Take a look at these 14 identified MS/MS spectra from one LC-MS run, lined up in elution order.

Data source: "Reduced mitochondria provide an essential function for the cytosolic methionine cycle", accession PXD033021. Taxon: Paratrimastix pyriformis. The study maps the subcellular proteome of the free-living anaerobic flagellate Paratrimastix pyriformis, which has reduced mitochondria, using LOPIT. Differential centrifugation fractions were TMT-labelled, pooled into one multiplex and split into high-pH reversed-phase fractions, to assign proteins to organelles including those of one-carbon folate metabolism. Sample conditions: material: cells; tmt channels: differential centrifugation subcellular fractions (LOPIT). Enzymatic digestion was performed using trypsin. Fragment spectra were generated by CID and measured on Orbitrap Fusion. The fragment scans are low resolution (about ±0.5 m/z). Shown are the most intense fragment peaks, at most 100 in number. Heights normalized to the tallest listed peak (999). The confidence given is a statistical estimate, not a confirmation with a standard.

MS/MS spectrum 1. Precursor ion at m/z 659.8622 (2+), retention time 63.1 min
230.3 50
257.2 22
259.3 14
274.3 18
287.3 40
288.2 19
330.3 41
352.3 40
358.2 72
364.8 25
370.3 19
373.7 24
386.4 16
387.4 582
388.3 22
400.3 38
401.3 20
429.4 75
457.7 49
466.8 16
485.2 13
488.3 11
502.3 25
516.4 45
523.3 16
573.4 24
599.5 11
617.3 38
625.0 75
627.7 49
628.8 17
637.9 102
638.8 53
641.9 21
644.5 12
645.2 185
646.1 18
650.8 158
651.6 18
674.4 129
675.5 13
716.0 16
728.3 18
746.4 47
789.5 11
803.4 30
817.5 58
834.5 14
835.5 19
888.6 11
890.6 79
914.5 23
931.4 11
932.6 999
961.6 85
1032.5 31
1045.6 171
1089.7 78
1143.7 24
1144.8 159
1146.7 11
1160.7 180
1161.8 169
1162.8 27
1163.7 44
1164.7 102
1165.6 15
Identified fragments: y2 +VR 274.3, y3 +L 387.4, y4 +D 502.3, y5 +A 573.4, y6 +T 674.4, y7 +E 803.4, y8 +S 890.6, y9 +A 961.6, y10 +A 1032.5, b1 +[+229.1629]-G 287.3, b2 +A 358.2, b3 +A 429.4, b4 +S 516.4, b5 +E 645.2, b6 +T 746.4, b7 +A 817.5, b8 +D 932.6, b9 +L 1045.6, b10 +V 1144.8, y2-NH3 257.2, b8-H2O 914.5, a2 330.3, precursor-H2O²⁺ 650.8, y3 13C 388.3, b5 13C 646.1, y6 13C 675.5
Likeliest peptide: [+229.1629]-GAASETADLVR [0.99]

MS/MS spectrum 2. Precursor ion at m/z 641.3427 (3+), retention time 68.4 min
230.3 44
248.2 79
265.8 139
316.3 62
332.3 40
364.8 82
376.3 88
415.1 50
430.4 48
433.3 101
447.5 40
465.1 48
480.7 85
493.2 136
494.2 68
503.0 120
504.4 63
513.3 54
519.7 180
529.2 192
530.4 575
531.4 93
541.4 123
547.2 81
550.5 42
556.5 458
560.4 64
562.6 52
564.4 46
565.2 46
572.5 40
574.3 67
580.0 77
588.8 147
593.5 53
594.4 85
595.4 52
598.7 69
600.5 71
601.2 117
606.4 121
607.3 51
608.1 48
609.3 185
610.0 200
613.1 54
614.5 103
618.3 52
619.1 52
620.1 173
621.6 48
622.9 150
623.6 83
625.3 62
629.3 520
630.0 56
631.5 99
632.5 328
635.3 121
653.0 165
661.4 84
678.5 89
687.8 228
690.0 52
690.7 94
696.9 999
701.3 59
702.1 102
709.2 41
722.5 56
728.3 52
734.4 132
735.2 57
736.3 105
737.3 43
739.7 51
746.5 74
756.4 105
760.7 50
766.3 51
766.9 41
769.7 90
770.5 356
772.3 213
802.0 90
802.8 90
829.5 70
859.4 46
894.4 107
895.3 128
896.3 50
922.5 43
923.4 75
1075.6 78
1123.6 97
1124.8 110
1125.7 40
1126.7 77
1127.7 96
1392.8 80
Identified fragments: y1 +K[+229.1629] 376.3, y2 +G 433.3, y3 +P 530.4, y3²⁺ 265.8, y5 +DT 746.5, b5 661.4, b7 +PT 859.4, b9 +SE 1075.6, b10²⁺ +T 588.8, b12 +DT 1392.8, b12²⁺ 696.9, y3-NH3 513.3, y5-H2O 728.3, y6-H2O 829.5, b12-H2O²⁺ 687.8, y4 or y10²⁺ 631.5, precursor-H2O³⁺ 635.3, y3 13C 531.4
Likeliest peptide: [+229.1629]-SIGSSPTSETDTPGK[+229.1629] [0.99]

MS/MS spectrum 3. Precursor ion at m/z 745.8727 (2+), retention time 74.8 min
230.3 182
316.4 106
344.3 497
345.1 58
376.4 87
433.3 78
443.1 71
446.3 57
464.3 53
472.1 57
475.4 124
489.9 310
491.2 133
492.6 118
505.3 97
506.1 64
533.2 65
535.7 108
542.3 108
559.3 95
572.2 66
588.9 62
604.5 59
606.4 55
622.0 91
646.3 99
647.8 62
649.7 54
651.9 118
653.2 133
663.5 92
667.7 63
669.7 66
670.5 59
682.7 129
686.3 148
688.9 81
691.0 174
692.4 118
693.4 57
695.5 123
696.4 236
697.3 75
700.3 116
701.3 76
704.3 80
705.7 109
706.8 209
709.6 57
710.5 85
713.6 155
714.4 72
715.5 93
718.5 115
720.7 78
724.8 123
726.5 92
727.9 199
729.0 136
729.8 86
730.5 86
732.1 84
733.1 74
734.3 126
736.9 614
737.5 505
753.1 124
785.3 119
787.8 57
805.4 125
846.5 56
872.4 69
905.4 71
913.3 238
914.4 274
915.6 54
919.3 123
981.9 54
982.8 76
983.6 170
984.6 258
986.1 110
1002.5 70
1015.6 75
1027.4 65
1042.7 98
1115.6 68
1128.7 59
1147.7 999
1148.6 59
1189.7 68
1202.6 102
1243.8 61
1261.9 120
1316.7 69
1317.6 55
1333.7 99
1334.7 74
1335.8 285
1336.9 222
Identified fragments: y7 805.4, y8 +N 919.3, y10 +PM 1147.7, b1 +[+229.1629]-N 344.3, b3 +PM 572.2, b4 +N 686.3, b5 +V 785.3, b6 +S 872.4, b8 +GL 1042.7, b9 +C[+57.0215] 1202.6, b10 +N 1316.7, a1 316.4, precursor-H2O²⁺ 736.9, y10 13C 1148.6, b10 13C 1317.6
Likeliest peptide: [+229.1629]-NPMNVSGLC[+57.0215]NR [0.98]

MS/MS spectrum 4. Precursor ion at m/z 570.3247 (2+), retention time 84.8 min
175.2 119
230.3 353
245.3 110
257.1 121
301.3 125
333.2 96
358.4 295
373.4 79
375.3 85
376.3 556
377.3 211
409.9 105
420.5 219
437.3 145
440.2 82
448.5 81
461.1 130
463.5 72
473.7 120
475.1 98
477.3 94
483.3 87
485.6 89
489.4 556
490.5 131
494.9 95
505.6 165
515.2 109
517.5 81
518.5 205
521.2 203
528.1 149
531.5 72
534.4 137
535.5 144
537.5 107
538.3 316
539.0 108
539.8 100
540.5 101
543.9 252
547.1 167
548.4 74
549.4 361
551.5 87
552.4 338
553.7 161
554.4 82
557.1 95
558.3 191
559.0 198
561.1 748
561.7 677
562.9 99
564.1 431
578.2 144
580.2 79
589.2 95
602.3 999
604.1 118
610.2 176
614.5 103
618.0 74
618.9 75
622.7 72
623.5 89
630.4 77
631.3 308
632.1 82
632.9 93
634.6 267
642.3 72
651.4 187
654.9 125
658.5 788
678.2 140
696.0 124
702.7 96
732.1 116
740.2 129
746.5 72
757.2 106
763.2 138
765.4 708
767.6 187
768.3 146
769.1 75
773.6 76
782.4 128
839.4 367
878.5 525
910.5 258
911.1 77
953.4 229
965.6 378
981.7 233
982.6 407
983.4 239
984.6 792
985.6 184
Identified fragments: y1 +R 175.2, y3 +LS 375.3, y4 +Y 538.3, y5 +I 651.4, y6 +M 782.4, y7 +G 839.4, b1 +[+229.1629]-A 301.3, b3 +GM 489.4, b4 +I 602.3, b5 +Y 765.4, b6 +L 878.5, b7 +S 965.6, precursor-H2O²⁺ 561.1, b3 13C 490.5
Likeliest peptide: [+229.1629]-AGMIYLSR [0.99]

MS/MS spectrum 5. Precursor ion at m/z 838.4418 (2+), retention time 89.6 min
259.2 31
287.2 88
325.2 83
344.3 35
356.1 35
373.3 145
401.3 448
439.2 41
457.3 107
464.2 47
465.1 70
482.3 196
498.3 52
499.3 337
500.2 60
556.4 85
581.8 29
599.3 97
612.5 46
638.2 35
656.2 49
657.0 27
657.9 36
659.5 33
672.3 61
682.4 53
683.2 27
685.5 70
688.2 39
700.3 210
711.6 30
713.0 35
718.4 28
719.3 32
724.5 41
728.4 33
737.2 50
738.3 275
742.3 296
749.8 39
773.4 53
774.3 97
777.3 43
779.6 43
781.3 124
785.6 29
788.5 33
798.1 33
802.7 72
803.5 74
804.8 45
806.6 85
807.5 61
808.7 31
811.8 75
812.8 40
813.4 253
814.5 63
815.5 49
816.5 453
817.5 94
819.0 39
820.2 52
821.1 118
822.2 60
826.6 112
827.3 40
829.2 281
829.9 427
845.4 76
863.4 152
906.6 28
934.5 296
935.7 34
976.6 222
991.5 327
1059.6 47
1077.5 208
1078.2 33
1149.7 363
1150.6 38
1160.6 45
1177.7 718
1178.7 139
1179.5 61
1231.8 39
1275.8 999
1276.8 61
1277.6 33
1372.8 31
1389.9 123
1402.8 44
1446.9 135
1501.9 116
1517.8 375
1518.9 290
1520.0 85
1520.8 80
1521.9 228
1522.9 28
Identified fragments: y4 499.3, y5 +W 685.5, y6 +G 742.3, y7 +A 813.4, y8 +Y 976.6, y9 +T 1077.5, y11 +PT 1275.8, y12 +N 1389.9, b1 +[+229.1629]-G 287.2, b2 +N 401.3, b3 +P 498.3, b4 +T 599.3, b5 +T 700.3, b6 +Y 863.4, b7 +A 934.5, b8 +G 991.5, b9 +W 1177.7, b11 +PQ 1402.8, b12 +V 1501.9, y4-NH3 482.3, y9-H2O 1059.6, b5-H2O 682.4, b6-H2O 845.4, a1 259.2, a2 373.3, a5 672.3, precursor-H2O²⁺ 829.9, y4 13C 500.2, y7 13C 814.5, y11 13C 1276.8
Likeliest peptide: [+229.1629]-GNPTTYAGWPQVR [0.99]

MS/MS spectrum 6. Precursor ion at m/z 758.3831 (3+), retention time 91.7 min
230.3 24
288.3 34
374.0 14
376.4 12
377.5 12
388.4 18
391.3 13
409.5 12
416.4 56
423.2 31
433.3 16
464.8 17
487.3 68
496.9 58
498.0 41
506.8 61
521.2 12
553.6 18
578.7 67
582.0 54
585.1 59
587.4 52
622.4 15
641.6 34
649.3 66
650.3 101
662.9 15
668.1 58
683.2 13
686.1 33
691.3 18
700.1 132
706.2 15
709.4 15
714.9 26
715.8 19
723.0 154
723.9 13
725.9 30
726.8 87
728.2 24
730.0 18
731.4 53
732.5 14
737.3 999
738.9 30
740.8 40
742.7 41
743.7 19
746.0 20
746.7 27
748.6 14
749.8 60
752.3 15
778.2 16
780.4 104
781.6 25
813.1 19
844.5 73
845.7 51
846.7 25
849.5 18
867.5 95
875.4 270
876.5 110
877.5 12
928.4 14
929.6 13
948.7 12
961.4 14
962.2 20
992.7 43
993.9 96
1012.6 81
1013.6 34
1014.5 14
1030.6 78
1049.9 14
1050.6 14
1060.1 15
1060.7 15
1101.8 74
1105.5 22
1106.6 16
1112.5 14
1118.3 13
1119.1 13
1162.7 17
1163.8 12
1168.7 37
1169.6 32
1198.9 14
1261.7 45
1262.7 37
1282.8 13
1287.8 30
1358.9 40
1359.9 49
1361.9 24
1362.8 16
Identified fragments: y2 +LR 288.3, y7 875.4, y8 +H 1012.6, y8²⁺ 506.8, y10 +GV 1168.7, y11²⁺ +I 641.6, y12²⁺ +F 714.9, b4 649.3, b8 1105.5, b9²⁺ +G 582.0, b10 +V 1261.7, b11²⁺ +H 700.1, b16²⁺ 993.9, y7 13C 876.5, y8 13C 1013.6, b8 13C 1106.6, y10 13C 1169.6, b10 13C 1262.7
Likeliest peptide: [+229.1629]-M[+15.9949]SGQPVFIGVHPSNC[+57.0215]ELR [0.99]

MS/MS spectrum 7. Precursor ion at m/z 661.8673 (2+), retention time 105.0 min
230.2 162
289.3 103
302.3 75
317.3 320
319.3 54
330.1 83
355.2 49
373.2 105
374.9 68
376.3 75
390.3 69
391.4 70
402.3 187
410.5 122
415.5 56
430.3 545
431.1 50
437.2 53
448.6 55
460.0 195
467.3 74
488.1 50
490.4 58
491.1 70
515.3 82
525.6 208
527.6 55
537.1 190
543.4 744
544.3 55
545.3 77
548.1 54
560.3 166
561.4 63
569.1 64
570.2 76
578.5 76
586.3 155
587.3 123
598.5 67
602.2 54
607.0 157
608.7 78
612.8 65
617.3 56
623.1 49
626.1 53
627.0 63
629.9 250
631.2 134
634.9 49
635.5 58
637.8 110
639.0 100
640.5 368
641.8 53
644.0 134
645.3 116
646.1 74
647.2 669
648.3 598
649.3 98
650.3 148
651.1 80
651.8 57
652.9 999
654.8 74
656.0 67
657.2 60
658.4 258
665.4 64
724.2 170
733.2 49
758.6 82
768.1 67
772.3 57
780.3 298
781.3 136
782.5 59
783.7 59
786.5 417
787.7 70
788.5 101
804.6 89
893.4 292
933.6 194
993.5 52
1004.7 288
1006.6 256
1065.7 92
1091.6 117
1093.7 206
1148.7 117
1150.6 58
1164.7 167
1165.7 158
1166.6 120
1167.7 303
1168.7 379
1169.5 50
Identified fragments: y3 +SGR 319.3, y4 +A 390.3, y6 +QF 665.4, y7 +D 780.3, y8 +L 893.4, y9 +L 1006.6, b1 +[+229.1629]-S 317.3, b2 +L 430.3, b3 +L 543.4, b4 +D 658.4, b5 +Q 786.5, b6 +F 933.6, b7 +A 1004.7, b8 +S 1091.6, b9 +G 1148.7, y3-NH3 302.3, b4-H2O 640.5, a1 289.3, a2 402.3, a3 515.3, precursor-H2O²⁺ 652.9, b2 13C 431.1, b3 13C 544.3, y7 13C 781.3, b5 13C 787.7
Likeliest peptide: [+229.1629]-SLLDQFASGR [0.99]

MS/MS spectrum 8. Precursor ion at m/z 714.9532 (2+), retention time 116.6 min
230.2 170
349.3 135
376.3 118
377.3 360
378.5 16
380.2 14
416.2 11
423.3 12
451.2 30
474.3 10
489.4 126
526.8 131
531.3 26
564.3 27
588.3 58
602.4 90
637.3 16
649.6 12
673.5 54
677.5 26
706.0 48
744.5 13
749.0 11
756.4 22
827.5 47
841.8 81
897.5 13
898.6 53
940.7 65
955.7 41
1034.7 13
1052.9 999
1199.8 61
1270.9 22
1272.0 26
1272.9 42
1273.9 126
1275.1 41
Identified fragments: y1 +K[+229.1629] 376.3, y2 +L 489.4, y3 +L 602.4, y4 +A 673.5, y6 +PA 841.8, y7 +G 898.6, y8 +G 955.7, y9 +P 1052.9, y9²⁺ 526.8, b1 +[+229.1629]-F 377.3, b2 +P 474.3, b3 +G 531.3, b4 +G 588.3, b6 +PA 756.4, b7 +A 827.5, b8 +L 940.7, a1 349.3, precursor-H2O²⁺ 706.0
Likeliest peptide: [+229.1629]-FPGGPAALLK[+229.1629] [0.99]

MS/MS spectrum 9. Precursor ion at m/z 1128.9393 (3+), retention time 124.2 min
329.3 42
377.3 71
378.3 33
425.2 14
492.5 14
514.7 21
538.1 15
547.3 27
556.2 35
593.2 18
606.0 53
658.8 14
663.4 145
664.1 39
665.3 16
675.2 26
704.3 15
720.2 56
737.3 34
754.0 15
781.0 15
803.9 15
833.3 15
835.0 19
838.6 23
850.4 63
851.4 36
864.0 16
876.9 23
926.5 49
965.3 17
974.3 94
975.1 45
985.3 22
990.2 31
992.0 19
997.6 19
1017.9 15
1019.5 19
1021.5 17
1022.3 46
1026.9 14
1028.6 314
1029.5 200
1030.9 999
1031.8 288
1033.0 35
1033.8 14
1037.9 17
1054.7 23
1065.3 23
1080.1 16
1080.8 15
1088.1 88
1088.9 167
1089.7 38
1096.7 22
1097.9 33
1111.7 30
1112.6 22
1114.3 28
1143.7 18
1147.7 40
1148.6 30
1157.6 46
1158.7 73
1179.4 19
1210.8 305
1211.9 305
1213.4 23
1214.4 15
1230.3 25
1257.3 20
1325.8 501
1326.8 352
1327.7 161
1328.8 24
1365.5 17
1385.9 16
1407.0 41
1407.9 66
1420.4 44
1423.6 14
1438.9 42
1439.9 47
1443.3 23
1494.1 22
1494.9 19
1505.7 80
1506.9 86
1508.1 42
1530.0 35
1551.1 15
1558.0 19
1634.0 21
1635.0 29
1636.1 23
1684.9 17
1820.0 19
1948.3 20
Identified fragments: y3 +GPR 329.3, y5 +FA 547.3, y6 +Q 675.2, y9 +PQQ 1028.6, y10 +E 1157.6, y12 +PA 1325.8, y12²⁺ 663.4, y13 +L 1438.9, y18²⁺ 990.2, y20²⁺ +PV 1088.1, y23²⁺ +GQV 1230.3, y26²⁺ +QVQ 1407.9, b1 +[+229.1629]-F 377.3, b6 926.5, b8 +GQ 1111.7, b9 +V 1210.8, b11 +PV 1407.0, b12 +V 1505.7, b13 +Q 1634.0, b16²⁺ +GQQ 974.3, b17²⁺ +L 1030.9, y9 13C 1029.5, b8 13C 1112.6, y12 13C 1326.8
Likeliest peptide: [+229.1629]-FPPQVQGQVPVVQGQQLPAEPQQQFAGPR [0.99]

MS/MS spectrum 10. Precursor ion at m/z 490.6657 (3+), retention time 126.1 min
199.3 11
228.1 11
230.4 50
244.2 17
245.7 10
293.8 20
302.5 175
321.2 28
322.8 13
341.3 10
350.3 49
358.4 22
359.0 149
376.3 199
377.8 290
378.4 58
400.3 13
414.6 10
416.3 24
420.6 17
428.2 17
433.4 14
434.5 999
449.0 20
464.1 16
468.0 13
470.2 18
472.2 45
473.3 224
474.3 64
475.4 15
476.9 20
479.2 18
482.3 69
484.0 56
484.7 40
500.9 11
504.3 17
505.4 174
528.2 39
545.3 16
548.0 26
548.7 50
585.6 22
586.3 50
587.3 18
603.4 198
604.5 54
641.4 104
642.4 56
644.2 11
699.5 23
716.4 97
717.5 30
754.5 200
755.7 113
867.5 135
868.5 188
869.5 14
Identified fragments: y1 +K[+229.1629] 376.3, y3 +IN 603.4, y3²⁺ 302.5, y4 +L 716.4, y4²⁺ 359.0, b3 +[+229.1629]-IAN 528.2, b4 +I 641.4, b4²⁺ 321.2, b5 +I 754.5, b5²⁺ 377.8, b6 +L 867.5, b6²⁺ 434.5, b8²⁺ +IN 548.0, y2-NH3 473.3, y3-NH3 586.3, y4-NH3 699.5, y2-NH3 13C 474.3, y3-NH3 13C 587.3, y3 13C 604.5, b4 13C 642.4, y4 13C 717.5
Likeliest peptide: [+229.1629]-IANIILINK[+229.1629] [0.99]

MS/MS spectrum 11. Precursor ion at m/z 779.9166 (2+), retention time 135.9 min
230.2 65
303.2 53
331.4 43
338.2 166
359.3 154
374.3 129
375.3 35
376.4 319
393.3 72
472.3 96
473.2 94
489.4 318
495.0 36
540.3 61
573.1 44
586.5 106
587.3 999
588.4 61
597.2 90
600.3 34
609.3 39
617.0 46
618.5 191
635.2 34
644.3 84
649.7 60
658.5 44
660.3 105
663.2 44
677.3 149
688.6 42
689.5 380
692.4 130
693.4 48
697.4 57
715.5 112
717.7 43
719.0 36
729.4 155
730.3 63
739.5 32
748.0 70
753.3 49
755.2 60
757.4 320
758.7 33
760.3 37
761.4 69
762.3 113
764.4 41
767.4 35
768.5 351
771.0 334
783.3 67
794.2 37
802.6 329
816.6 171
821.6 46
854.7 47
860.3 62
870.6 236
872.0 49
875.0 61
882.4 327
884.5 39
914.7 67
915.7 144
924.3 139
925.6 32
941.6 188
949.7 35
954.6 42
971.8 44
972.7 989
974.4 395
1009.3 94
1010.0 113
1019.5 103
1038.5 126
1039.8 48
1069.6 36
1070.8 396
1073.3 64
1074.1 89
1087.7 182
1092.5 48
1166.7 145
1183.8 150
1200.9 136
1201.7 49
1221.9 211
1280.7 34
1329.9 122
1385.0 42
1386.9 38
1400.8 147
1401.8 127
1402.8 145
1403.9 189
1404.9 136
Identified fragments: y2 +YR 338.2, y5 +PLE 677.3, y8 +GWV 1019.5, y9 +F 1166.7, b1 +[+229.1629]-Y 393.3, b2 +F 540.3, b3 +G 597.2, b4 +W 783.3, b5 +V 882.4, b7 +PL 1092.5, b8 +E 1221.9, y5-NH3 660.3, precursor-H2O²⁺ 771.0
Likeliest peptide: [+229.1629]-YFGWVPLEYR [0.90]

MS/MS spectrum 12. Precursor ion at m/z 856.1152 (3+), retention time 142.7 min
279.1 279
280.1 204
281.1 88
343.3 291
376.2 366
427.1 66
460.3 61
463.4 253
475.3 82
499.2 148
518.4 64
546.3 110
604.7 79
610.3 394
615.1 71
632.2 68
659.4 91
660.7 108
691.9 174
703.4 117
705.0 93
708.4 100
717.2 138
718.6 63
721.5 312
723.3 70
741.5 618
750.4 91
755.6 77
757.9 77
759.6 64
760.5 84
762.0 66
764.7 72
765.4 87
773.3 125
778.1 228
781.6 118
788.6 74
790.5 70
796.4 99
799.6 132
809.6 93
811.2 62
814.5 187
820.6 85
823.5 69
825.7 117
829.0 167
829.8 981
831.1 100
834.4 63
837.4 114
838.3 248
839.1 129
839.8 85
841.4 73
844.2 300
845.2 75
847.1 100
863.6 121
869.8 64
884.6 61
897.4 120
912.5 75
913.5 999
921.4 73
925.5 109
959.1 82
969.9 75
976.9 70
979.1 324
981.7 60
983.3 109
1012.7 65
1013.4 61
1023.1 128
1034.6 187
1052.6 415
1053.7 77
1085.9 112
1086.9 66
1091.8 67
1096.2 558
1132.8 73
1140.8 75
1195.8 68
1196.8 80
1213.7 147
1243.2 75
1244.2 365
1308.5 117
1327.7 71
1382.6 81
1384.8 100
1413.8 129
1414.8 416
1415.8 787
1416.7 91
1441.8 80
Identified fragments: y1 +K[+229.1629] 376.2, y2 +S 463.4, y3 +F 610.3, y4 +M 741.5, b1 +[+229.1629]-I 343.3, b6 796.4, b7 +E 925.5, b9 +QC[+57.0215] 1213.7, b11 +EV 1441.8, b11²⁺ 721.5, b12²⁺ +L 778.1, b15²⁺ +DGV 913.5, b16²⁺ +M 979.1, b17²⁺ +F 1052.6, b18²⁺ +S 1096.2, y5-NH3 823.5
Likeliest peptide: [+229.1629]-IPGGEIEQC[+57.0215]EVLDGVMFSK[+229.1629] [0.99]

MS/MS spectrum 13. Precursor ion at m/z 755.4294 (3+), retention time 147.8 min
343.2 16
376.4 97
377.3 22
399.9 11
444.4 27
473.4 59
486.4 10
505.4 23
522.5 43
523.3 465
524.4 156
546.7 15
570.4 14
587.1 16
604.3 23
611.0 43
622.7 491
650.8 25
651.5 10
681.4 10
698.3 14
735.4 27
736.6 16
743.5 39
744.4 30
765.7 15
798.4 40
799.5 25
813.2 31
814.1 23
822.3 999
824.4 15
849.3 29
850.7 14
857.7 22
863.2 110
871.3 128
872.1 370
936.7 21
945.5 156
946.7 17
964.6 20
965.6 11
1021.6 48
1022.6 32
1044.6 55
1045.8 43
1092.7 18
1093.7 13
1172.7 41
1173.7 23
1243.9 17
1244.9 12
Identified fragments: y1 +K[+229.1629] 376.4, y2 +F 523.3, y4 +LV 735.4, y6 +DN 964.6, y7 +G 1021.6, y9²⁺ +QA 611.0, b2 +[+229.1629]-IT 444.4, b5 +PEQ 798.4, b6 +F 945.5, b7 +V 1044.6, b8 +Q 1172.7, b9²⁺ +A 622.7, b10²⁺ +G 650.8, b13²⁺ +DNL 822.3, b14²⁺ +V 871.3, y2-H2O 505.4, y3-H2O 604.3, y1 13C 377.3, y2 13C 524.4, y4 13C 736.6, b5 13C 799.5, y6 13C 965.6, y7 13C 1022.6, b7 13C 1045.8, b8 13C 1173.7
Likeliest peptide: [+229.1629]-ITPEQFVQAGDNLVFK[+229.1629] [0.99]

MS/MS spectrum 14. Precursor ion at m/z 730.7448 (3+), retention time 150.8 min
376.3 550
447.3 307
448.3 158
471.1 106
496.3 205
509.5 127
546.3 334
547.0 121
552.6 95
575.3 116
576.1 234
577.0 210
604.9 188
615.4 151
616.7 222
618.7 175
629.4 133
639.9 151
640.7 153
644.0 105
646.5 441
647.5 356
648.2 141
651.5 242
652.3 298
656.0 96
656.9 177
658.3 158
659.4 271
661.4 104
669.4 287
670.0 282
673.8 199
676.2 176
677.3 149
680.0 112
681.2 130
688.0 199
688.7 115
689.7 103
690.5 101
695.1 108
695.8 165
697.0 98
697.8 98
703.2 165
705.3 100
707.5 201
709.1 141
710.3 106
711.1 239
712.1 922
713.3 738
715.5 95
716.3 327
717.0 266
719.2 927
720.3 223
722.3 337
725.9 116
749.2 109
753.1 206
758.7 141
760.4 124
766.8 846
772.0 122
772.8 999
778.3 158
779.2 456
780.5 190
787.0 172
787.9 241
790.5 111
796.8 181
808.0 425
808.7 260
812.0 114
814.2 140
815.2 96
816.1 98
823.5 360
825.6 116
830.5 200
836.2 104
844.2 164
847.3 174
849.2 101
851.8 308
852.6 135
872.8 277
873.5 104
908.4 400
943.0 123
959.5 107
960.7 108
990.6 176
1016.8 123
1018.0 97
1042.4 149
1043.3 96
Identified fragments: y1 +K[+229.1629] 376.3, y2 +A 447.3, y5 +LAE 760.4, y7 +AQ 959.5, y12²⁺ 722.3, y13²⁺ +L 779.2, b8 990.6, b9²⁺ +L 552.6, b12²⁺ +QAQ 716.3, b13²⁺ +L 772.8, b14²⁺ +A 808.0, b16²⁺ +EA 908.4
Likeliest peptide: [+229.1629]-AFADLAGDLQAQLAEAK[+229.1629] [0.90]